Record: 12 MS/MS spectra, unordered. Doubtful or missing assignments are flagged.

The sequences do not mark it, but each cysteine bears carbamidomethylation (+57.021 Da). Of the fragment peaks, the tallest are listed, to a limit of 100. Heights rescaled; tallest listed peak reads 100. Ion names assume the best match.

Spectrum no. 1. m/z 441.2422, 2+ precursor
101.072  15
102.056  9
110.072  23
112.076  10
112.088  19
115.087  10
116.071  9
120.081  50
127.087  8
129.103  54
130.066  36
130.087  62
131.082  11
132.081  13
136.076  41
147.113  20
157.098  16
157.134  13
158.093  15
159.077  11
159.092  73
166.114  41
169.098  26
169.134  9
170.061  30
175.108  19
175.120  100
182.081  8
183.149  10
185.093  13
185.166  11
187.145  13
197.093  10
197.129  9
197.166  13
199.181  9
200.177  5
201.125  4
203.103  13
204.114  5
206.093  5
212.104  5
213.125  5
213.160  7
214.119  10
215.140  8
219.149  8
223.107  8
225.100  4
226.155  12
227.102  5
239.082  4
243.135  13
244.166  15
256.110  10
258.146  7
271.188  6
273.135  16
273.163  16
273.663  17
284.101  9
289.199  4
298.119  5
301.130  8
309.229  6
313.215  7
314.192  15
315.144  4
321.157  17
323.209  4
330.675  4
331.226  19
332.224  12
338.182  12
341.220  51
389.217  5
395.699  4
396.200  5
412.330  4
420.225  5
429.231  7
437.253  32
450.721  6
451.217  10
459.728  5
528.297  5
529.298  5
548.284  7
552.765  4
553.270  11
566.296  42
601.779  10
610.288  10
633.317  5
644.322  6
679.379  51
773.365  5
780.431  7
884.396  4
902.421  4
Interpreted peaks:
* 175.120 = y1 +R
* 338.182 = y2 +Y
* 437.253 = y3 +V
* 566.296 = y4 +E
* 679.379 = y5 +L
* 780.431 = y6 +T
* 203.103 = b2 +TT
* 158.093 = y1-NH3
* 321.157 = y2-NH3
* 420.225 = y3-NH3
* 548.284 = y4-H2O
* 185.093 = b2-H2O
* 175.108 = a2
* 102.056 = immonium E
* 112.088 = immonium R-NH3
* 136.076 = immonium Y
Candidate peptides:
1) TTLEVYR [very strong]
Calculated mass: 880.4654 Da
Matched intensity: 27%
Neutral mass: 880.470 Da
Residues whose order the peaks leave open: none

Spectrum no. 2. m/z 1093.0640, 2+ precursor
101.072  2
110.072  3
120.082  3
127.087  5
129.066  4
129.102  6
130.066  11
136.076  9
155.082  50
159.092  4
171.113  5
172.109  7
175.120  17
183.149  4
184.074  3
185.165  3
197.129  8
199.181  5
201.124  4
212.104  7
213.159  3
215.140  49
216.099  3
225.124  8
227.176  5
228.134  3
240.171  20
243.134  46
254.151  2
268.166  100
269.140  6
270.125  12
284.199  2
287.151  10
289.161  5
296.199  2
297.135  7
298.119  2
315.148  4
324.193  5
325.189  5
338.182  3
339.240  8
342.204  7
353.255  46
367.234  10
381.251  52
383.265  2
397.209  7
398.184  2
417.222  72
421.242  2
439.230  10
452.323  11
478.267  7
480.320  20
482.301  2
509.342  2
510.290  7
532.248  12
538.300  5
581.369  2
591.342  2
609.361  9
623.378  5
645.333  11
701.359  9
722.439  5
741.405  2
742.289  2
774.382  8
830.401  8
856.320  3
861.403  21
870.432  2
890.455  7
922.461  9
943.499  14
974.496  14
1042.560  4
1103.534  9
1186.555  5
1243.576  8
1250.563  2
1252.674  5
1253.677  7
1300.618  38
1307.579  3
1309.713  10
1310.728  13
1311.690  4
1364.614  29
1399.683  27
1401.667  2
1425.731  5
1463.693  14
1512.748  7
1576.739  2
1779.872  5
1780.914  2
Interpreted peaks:
* 175.120 = y1 +R
* 289.161 = y2 +N
* 417.222 = y4 +GA
* 532.248 = y5 +D
* 645.333 = y6 +I
* 774.382 = y7 +E
* 861.403 = y8 +S
* 974.496 = y9 +L
* 1103.534 = y10 +E
* 1250.563 = y11 +M(ox)
* 1307.579 = y12 +G
* 1364.614 = y13 +G
* 1463.693 = y14 +V
* 1576.739 = y15 +I
* 922.461 = y18²⁺ +PGL
* 243.134 = b2 +EI
* 342.204 = b3 +V
* 609.361 = b6 +PGL
* 722.439 = b7 +I
* 1300.618 = y13-CH4SO
* 1399.683 = y14-CH4SO
* 225.124 = b2-H2O
* 324.193 = b3-H2O
* 421.242 = b4-H2O
* 478.267 = b5-H2O
* 591.342 = b6-H2O
* 215.140 = a2
* 581.369 = a6
* 254.151 = int(VPG)
* 268.166 = int(PGL)
* 284.199 = int(GLI)
* 367.234 = int(IVPG)
* 381.251 = int(PGLI)
* 383.265 = int(GLIV)
* 480.320 = int(PGLIV)
Candidate peptides:
1) EIVPGLIVGGM(ox)ELSEIDGANR [very strong]
Calculated mass: 2184.1096 Da
Matched intensity: 58%
Neutral mass: 2184.113 Da
Residues whose order the peaks leave open: E1-I2, P4-L6, G18-A19

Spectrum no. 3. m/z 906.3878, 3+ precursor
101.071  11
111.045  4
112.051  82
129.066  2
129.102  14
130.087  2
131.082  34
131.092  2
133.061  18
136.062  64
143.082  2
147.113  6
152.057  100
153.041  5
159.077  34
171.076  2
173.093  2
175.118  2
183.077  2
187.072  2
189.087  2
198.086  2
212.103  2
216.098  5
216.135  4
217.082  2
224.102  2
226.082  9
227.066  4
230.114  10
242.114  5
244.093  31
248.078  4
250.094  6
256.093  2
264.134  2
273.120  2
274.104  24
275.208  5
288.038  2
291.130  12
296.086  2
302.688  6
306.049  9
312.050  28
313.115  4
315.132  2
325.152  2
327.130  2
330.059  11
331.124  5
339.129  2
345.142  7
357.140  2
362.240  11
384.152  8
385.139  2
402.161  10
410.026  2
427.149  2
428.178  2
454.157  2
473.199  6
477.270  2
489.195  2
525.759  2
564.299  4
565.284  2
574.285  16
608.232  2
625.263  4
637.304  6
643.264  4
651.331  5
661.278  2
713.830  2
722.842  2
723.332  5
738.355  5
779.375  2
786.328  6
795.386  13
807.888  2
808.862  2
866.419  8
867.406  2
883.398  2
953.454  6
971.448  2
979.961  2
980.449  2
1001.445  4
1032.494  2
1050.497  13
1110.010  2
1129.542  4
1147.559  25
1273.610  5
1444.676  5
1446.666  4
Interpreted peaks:
* 147.113 = y1 +K
* 275.208 = y2 +K
* 362.240 = y3 +S
* 477.270 = y4 +D
* 564.299 = y5 +S
* 651.331 = y6 +S
* 738.355 = y7 +S
* 795.386 = y8 +G
* 866.419 = y9 +A
* 953.454 = y10 +S
* 1050.497 = y11 +P
* 525.759 = y11²⁺
* 1147.559 = y12 +P
* 574.285 = y12²⁺
* 159.077 = b2 +SA
* 274.104 = b3 +D
* 402.161 = b4 +Q
* 489.195 = b5 +S
* 661.278 = b7 +TA
* 129.102 = y1-H2O
* 130.087 = y1-NH3
* 1032.494 = y11-H2O
* 1129.542 = y12-H2O
* 565.284 = y12-H2O²⁺
* 1273.610 = y14-H3PO4
* 637.304 = y14-H3PO4²⁺
* 1444.676 = y16-H3PO4
* 722.842 = y16-H3PO4²⁺
* 779.375 = y17-H3PO4²⁺
* 883.398 = y18-H2O²⁺
* 979.961 = y21-H3PO4²⁺
* 256.093 = b3-H2O
* 384.152 = b4-H2O
* 385.139 = b4-NH3
* 643.264 = b7-H2O
* 131.082 = a2
* 198.086 = int(SAG-H2O)
* 212.103 = int(TAG-H2O)
* 216.098 = int(SAG)
* 230.114 = int(TAG)
* 244.093 = int(AGD)
* 313.115 = int(DQS-H2O)
* 315.132 = int(ADQ)
* 327.130 = int(DTQ-H2O)
* 331.124 = int(DQS)
* 345.142 = int(DTQ)
* 101.071 = immonium Q
Candidate peptides:
1) SADQSTAGDTQIGNGS(ph)PPSAGSSSDSKK [very strong]
Calculated mass: 2716.1461 Da
Matched intensity: 45%
Neutral mass: 2716.142 Da
Residues whose order the peaks leave open: S1-A2, T6-A7, G8-S16

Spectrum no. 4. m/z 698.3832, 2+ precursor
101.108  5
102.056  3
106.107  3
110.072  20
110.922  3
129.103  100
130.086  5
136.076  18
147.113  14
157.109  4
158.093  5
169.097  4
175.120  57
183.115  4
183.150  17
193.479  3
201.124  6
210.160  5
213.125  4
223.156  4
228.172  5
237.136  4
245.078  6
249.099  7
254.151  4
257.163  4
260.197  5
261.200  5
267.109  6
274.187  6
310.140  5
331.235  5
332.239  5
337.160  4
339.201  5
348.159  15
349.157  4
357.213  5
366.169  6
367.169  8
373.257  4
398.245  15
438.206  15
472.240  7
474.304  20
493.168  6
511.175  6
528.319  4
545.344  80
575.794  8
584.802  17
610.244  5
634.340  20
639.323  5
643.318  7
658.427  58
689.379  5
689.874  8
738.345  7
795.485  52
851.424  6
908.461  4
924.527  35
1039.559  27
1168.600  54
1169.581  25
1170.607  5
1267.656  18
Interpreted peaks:
* 175.120 = y1 +R
* 274.187 = y2 +V
* 373.257 = y3 +V
* 474.304 = y4 +T
* 545.344 = y5 +A
* 658.427 = y6 +I
* 795.485 = y7 +H
* 398.245 = y7²⁺
* 924.527 = y8 +E
* 1039.559 = y9 +D
* 1168.600 = y10 +E
* 584.802 = y10²⁺
* 1267.656 = y11 +V
* 634.340 = y11²⁺
* 228.172 = b2 +KV
* 357.213 = b3 +E
* 472.240 = b4 +D
* 738.345 = b6 +EH
* 851.424 = b7 +I
* 157.109 = y1-H2O
* 158.093 = y1-NH3
* 257.163 = y2-NH3
* 528.319 = y5-NH3
* 575.794 = y10-H2O²⁺
* 210.160 = b2-H2O
* 339.201 = b3-H2O
* 101.108 = a1
* 689.379 = prec-H2O²⁺
* 689.874 = prec-NH3²⁺
* 183.115 = int(TV-H2O)
* 201.124 = int(TV)
* 245.078 = int(ED)
* 249.099 = int(EH-H2O)
* 267.109 = int(EH)
* 102.056 = immonium E
* 110.072 = immonium H
Candidate peptides:
1) KVEDEHIATVVR [very strong]
Calculated mass: 1394.7518 Da
Matched intensity: 65%
Neutral mass: 1394.752 Da
Residues whose order the peaks leave open: none

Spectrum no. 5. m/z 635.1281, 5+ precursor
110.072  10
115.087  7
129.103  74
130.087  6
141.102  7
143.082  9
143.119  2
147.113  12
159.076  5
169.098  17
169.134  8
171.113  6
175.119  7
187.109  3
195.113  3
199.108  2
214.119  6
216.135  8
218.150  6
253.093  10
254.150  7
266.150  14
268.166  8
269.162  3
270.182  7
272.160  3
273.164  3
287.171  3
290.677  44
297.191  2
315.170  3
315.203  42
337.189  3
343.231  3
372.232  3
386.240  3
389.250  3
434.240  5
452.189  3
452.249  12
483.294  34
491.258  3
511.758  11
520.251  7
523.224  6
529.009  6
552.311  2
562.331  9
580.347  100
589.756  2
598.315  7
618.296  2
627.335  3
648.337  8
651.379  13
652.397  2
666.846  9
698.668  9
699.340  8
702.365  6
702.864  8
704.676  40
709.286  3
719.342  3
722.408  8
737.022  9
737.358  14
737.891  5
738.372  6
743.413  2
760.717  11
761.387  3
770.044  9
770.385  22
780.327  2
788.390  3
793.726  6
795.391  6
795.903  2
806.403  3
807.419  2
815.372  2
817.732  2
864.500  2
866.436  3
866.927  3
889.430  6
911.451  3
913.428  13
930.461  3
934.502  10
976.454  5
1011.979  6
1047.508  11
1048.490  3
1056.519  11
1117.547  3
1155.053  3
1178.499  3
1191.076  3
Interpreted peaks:
* 147.113 = y1 +K
* 218.150 = y2 +A
* 315.203 = y3 +P
* 386.240 = y4 +A
* 580.347 = y6 +PP
* 290.677 = y6²⁺
* 651.379 = y7 +A
* 722.408 = y8 +A
* 864.500 = y10 +AA
* 159.076 = b2 +AS
* 287.171 = b3 +K
* 483.294 = b5 +PV
* 598.315 = b6 +D
* 806.403 = b8 +HA
* 934.502 = b9 +K
* 666.846 = b13²⁺
* 702.365 = b14²⁺ +A
* 737.891 = b15²⁺ +A
* 795.391 = b16²⁺ +D
* 866.436 = b18²⁺ +AA
* 930.461 = b19²⁺ +Q
* 1056.519 = b21²⁺ +HD
* 704.676 = b21³⁺
* 737.022 = b22³⁺ +P
* 770.044 = b23³⁺ +V
* 793.726 = b24³⁺ +A
* 129.103 = y1-H2O
* 130.087 = y1-NH3
* 297.191 = y3-H2O
* 648.337 = y14-NH3²⁺
* 911.451 = y20-H2O²⁺
* 1011.979 = y22-NH3²⁺
* 269.162 = b3-H2O
* 788.390 = b8-H2O
* 1047.508 = b21-H2O²⁺
* 115.087 = int(AA-CO)
* 141.102 = int(AP-CO)
* 143.082 = int(AA)
* 143.119 = int(VA-CO)
* 169.098 = int(AP)
* 171.113 = int(VA)
* 195.113 = int(PP)
* 199.108 = int(PT)
* 214.119 = int(AAA)
* 216.135 = int(SK)
* 253.093 = int(DH)
* 266.150 = int(APP)
* 268.166 = int(PVA)
* 337.189 = int(AAPP)
* 434.240 = int(PPAPA)
* 452.189 = int(AQHD)
* 520.251 = int(PVDHA)
* 110.072 = immonium H
* 702.864 = b14²⁺ iso1
* 737.358 = b22³⁺ iso1
* 770.385 = b23³⁺ iso1
Candidate peptides:
1) ASKPVDHAKPTEAAADAAQHDPVAAAAPPAPAK [very strong]
Calculated mass: 3170.6109 Da
Matched intensity: 77%
Neutral mass: 3170.604 Da
Residues whose order the peaks leave open: A1-S2, P4-V5, H7-A8, P10-A13, H20-D21

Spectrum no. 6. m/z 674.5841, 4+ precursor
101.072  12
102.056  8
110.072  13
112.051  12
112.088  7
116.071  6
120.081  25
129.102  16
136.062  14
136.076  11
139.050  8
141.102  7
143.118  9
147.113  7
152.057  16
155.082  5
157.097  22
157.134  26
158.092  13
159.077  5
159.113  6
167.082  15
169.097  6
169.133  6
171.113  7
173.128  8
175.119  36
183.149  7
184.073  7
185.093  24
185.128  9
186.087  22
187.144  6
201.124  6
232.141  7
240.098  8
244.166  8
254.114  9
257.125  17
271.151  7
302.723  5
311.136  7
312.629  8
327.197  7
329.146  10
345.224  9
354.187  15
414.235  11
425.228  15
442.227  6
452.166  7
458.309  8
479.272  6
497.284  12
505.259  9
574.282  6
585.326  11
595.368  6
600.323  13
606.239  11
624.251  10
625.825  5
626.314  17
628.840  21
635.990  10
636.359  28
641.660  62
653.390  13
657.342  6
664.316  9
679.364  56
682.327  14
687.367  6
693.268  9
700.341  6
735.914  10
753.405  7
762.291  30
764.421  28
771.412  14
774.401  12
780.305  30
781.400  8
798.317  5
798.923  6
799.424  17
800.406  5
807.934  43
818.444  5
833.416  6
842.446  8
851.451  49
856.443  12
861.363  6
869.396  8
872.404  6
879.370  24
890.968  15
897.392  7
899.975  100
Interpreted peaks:
* 175.119 = y1 +R
* 653.390 = y5
* 327.197 = y5²⁺
* 585.326 = y11²⁺
* 628.840 = y12²⁺ +S
* 679.364 = y13²⁺ +T
* 735.914 = y14²⁺ +I
* 764.421 = y15²⁺ +G
* 807.934 = y16²⁺ +S
* 851.451 = y17²⁺ +S
* 899.975 = y18²⁺ +P
* 600.323 = y18³⁺
* 271.151 = b2 +RN
* 452.166 = b3 +T(ph)
* 624.251 = b5 +AT
* 312.629 = b5²⁺
* 798.317 = b7 +SS
* 897.392 = b8 +V
* 158.092 = y1-NH3
* 636.359 = y5-NH3
* 798.923 = y16-H2O²⁺
* 799.424 = y16-NH3²⁺
* 842.446 = y17-H2O²⁺
* 890.968 = y18-H2O²⁺
* 354.187 = b3-H3PO4
* 425.228 = b4-H3PO4
* 606.239 = b5-H2O
* 693.268 = b6-H2O
* 700.341 = b7-H3PO4
* 780.305 = b7-H2O
* 879.370 = b8-H2O
* 869.396 = a8
* 143.118 = int(GI-CO)
* 157.097 = int(PS-CO)
* 157.134 = int(AL-CO)
* 159.077 = int(SA)
* 167.082 = int(PS-H2O)
* 171.113 = int(GI)
* 185.093 = int(PS)
* 185.128 = int(AL)
* 329.146 = int(PSSG)
* 479.272 = int(PPQR)
* 101.072 = immonium Q
* 112.088 = immonium R-NH3
Candidate peptides:
1) RNT(ph)ATSSVPSSGITSSSSAALPPQRR [very strong]
Calculated mass: 2694.3086 Da
Matched intensity: 57%
Neutral mass: 2694.307 Da
Residues whose order the peaks leave open: R1-N2, A4-T5, S16-L21, P22-R25

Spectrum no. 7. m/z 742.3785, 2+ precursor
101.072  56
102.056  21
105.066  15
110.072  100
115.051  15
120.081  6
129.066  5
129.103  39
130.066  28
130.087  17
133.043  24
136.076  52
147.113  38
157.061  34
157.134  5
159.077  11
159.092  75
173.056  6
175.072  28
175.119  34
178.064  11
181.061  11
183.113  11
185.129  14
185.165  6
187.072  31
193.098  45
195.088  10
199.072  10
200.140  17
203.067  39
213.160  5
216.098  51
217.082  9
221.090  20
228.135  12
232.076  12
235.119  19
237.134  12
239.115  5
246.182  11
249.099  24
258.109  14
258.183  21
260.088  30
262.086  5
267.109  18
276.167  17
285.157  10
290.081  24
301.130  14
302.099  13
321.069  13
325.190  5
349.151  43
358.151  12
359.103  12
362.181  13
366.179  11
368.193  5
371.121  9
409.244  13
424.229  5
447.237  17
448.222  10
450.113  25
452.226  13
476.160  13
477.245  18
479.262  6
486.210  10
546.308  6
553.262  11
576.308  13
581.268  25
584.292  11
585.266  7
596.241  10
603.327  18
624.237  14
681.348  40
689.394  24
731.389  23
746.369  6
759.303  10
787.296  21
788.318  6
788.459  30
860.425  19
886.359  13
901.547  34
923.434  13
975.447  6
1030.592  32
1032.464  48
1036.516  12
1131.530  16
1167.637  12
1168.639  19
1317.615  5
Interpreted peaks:
* 147.113 = y1 +K
* 447.237 = y3 +WN
* 584.292 = y4 +H
* 681.348 = y5 +P
* 923.434 = y7 +NQ
* 1036.516 = y8 +L
* 221.090 = b2 +GY
* 349.151 = b3 +Q
* 448.222 = b4 +V
* 129.103 = y1-H2O
* 130.087 = y1-NH3
* 193.098 = a2
* 101.072 = immonium Q
* 110.072 = immonium H
* 136.076 = immonium Y
* 159.092 = immonium W
Candidate peptides:
1) GYQVLNQPHWNK [very strong]
Calculated mass: 1482.7368 Da
Matched intensity: 31%
Neutral mass: 1482.742 Da
Residues whose order the peaks leave open: G1-Y2, N6-Q7, W10-N11

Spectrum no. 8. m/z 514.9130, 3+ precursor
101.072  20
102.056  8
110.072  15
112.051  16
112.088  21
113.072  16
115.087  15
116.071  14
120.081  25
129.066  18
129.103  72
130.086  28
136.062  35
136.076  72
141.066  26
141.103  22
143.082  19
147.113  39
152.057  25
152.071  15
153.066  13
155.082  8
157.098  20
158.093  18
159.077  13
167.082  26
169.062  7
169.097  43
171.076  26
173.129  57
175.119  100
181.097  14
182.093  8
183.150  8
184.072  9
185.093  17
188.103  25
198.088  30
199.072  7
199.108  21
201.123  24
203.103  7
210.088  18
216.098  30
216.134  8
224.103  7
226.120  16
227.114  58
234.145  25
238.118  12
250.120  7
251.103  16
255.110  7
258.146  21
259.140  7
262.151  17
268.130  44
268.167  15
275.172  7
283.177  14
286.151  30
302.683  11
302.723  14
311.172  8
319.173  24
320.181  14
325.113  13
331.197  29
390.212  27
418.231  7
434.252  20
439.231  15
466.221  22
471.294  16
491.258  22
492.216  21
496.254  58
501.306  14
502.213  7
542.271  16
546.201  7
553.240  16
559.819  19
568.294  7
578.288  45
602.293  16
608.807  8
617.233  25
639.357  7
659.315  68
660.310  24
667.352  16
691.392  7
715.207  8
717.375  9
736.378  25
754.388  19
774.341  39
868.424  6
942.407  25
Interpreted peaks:
* 175.119 = y1 +R
* 262.151 = y2 +S
* 319.173 = y3 +G
* 390.212 = y4 +A
* 491.258 = y5 +T
* 578.288 = y6 +S
* 158.093 = y1-NH3
* 171.076 = b2-H2O
* 667.352 = b7-H3PO4
* 754.388 = b8-H3PO4
* 112.088 = immonium R-NH3
Candidate peptides:
1) STRPGS(ph)VSLSTAGSR [very weak]
2) S(ph)TRPGSVSLSTAGSR [very weak]
3) STRPGSVS(ph)LSTAGSR [very weak]
4) ST(ph)RPGSVSLSTAGSR [very weak]
Neutral mass: 1541.717 Da

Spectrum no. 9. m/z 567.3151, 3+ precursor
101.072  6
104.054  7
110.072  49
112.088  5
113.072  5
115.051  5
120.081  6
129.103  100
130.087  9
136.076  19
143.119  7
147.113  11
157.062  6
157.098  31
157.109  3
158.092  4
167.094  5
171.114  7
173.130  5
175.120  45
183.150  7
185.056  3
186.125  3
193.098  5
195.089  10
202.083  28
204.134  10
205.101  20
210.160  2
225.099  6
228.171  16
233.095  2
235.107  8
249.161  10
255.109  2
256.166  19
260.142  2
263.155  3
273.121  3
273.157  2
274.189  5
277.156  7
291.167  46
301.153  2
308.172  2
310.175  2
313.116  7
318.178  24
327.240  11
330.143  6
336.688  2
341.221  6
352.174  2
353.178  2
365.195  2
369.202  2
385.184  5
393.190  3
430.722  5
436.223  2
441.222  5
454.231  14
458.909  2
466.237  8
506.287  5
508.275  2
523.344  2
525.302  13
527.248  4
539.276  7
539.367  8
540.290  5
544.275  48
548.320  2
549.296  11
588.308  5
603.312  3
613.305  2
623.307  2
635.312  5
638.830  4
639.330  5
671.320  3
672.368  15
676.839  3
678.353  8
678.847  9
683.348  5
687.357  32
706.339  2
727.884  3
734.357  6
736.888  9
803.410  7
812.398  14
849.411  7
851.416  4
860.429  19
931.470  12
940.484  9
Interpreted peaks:
* 175.120 = y1 +R
* 525.302 = y4 +GHR
* 263.155 = y4²⁺
* 588.308 = y10²⁺
* 638.830 = y11²⁺ +T
* 687.357 = y12²⁺ +P
* 736.888 = y13²⁺ +V
* 228.171 = b2 +VK
* 327.240 = b3 +V
* 157.109 = y1-H2O
* 158.092 = y1-NH3
* 508.275 = y4-NH3
* 623.307 = y5-NH3
* 851.416 = y7-NH3
* 678.353 = y12-H2O²⁺
* 678.847 = y12-NH3²⁺
* 727.884 = y13-H2O²⁺
* 210.160 = b2-H2O
* 204.134 = b4-NH3²⁺
* 308.172 = int(GHL)
* 393.190 = int(PTGH)
* 635.312 = int(PTGHLE)
* 110.072 = immonium H
* 112.088 = immonium R-NH3
* 639.330 = y11²⁺ iso1
Candidate peptides:
1) VKVPTGHLEVDGHRR [strong]
Calculated mass: 1698.9278 Da
Matched intensity: 26%
Neutral mass: 1698.923 Da
Residues whose order the peaks leave open: V1-K2, G6-D11, G12-R14

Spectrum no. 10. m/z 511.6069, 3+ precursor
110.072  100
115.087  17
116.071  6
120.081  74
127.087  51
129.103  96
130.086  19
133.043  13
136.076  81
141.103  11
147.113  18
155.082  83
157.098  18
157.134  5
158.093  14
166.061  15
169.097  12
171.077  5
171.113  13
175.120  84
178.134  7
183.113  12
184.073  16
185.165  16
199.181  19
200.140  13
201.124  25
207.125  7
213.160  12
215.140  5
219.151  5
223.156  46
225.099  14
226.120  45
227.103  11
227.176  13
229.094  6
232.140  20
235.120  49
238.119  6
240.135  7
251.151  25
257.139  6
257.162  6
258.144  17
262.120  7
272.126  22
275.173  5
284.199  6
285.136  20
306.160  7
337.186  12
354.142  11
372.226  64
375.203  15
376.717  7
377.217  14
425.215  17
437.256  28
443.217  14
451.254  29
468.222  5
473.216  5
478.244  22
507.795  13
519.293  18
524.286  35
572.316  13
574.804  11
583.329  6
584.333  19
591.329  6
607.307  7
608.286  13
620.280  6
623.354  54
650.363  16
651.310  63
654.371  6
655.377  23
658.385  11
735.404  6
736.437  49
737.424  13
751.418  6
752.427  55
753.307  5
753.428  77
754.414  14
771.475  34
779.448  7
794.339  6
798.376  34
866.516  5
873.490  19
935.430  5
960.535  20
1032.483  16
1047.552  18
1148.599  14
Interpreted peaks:
* 175.120 = y1 +R
* 524.286 = y4 +YSV
* 623.354 = y5 +V
* 736.437 = y6 +I
* 873.490 = y7 +H
* 437.256 = y7²⁺
* 960.535 = y8 +S
* 1047.552 = y9 +S
* 1148.599 = y10 +T
* 574.804 = y10²⁺
* 157.098 = b2 +VG
* 272.126 = b3 +D
* 158.093 = y1-NH3
* 257.162 = y2-NH3
* 129.103 = a2
* 425.215 = int(SSHI)
* 110.072 = immonium H
* 136.076 = immonium Y
Candidate peptides:
1) VGDLTSSHIVYSVR [very strong]
Calculated mass: 1531.7995 Da
Matched intensity: 32%
Neutral mass: 1531.799 Da
Residues whose order the peaks leave open: V1-G2, Y11-V13

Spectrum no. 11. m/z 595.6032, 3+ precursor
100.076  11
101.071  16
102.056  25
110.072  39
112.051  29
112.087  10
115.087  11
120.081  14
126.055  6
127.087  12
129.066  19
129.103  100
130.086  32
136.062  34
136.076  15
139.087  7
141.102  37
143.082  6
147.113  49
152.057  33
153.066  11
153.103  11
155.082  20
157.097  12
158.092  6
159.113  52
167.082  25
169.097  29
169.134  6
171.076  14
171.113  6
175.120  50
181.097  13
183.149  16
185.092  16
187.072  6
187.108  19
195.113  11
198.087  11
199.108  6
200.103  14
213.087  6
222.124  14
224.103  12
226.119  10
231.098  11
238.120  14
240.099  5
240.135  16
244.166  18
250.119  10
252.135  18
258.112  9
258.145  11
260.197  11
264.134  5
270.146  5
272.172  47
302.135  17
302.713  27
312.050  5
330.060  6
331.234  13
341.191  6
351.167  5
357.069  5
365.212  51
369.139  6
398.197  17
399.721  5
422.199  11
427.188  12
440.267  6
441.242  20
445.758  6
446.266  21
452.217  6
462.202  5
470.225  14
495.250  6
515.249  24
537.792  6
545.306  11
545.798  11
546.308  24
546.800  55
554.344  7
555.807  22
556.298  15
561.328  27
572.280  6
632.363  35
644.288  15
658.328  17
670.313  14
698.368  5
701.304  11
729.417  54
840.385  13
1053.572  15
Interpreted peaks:
* 147.113 = y1 +K
* 260.197 = y2 +L
* 331.234 = y3 +A
* 561.328 = y5 +TE
* 632.363 = y6 +A
* 729.417 = y7 +P
* 365.212 = y7²⁺
* 258.145 = b2 +KE
* 515.249 = b5 +EGA
* 644.288 = b6 +E
* 701.304 = b7 +G
* 129.103 = y1-H2O
* 130.086 = y1-NH3
* 399.721 = y8-H3PO4²⁺
* 240.135 = b2-H2O
* 185.092 = b3-H2O²⁺
* 427.188 = b4-NH3
* 252.135 = int(PAT-H2O)
* 270.146 = int(PAT)
* 302.135 = int(ATE)
* 470.225 = int(PATEA)
* 102.056 = immonium E
Candidate peptides:
1) KEEGAEGSTS(ph)PATEALK [moderate]
2) KEEGAEGS(ph)TSPATEALK [very weak]
3) KEEGAEGST(ph)SPATEALK [very weak]
Neutral mass: 1783.788 Da

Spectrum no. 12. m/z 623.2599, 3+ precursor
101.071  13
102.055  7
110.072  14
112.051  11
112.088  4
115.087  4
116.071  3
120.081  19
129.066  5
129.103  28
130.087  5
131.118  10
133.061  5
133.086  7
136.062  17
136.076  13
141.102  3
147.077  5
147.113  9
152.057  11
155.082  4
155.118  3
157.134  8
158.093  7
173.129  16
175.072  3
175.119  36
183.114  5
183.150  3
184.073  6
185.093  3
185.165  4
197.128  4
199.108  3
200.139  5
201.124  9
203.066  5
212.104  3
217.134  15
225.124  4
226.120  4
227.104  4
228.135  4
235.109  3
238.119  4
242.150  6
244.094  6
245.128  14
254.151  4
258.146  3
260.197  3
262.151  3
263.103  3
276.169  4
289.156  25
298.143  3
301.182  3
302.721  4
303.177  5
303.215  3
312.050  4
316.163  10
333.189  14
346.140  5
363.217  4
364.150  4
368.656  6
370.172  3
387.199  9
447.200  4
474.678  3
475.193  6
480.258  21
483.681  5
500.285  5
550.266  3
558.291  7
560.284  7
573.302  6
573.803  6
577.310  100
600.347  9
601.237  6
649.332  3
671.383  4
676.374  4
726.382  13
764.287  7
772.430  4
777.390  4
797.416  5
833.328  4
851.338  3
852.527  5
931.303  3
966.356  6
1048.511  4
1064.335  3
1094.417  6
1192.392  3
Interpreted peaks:
* 175.119 = y1 +R
* 262.151 = y2 +S
* 333.189 = y3 +A
* 480.258 = y4 +F
* 577.310 = y5 +P
* 289.156 = y5²⁺
* 676.374 = y6 +V
* 175.072 = b2 +SS
* 475.193 = b4 +YH
* 1064.335 = b9
* 1192.392 = b10 +Q
* 158.093 = y1-NH3
* 245.128 = y2-NH3
* 316.163 = y3-NH3
* 560.284 = y5-NH3
* 601.237 = b6-H3PO4
* 851.338 = b8-H3PO4
* 931.303 = b8-H2O
* 966.356 = b9-H3PO4
* 483.681 = b9-H3PO4²⁺
* 1094.417 = b10-H3PO4
* 147.077 = a2
* 447.200 = a4
* 197.128 = int(VP)
* 200.139 = int(QV-CO)
* 203.066 = int(SD)
* 228.135 = int(QV)
* 244.094 = int(DQ)
* 101.071 = immonium Q
* 110.072 = immonium H
* 112.088 = immonium R-NH3
* 120.081 = immonium F
* 136.076 = immonium Y
Candidate peptides:
1) SSYHGS(ph)YSDQVPFASR [moderate]
2) SSYHGSYS(ph)DQVPFASR [very weak]
Neutral mass: 1866.758 Da

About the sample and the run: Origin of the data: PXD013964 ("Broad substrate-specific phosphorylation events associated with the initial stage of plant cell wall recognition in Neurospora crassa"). The sample was taken from Neurospora crassa. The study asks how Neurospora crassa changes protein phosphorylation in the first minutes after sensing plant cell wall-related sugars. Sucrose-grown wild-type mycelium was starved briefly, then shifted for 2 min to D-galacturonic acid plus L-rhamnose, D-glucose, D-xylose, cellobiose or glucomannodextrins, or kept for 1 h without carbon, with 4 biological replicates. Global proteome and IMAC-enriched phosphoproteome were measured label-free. Enzyme: trypsin. Note that the instrument was Q Exactive.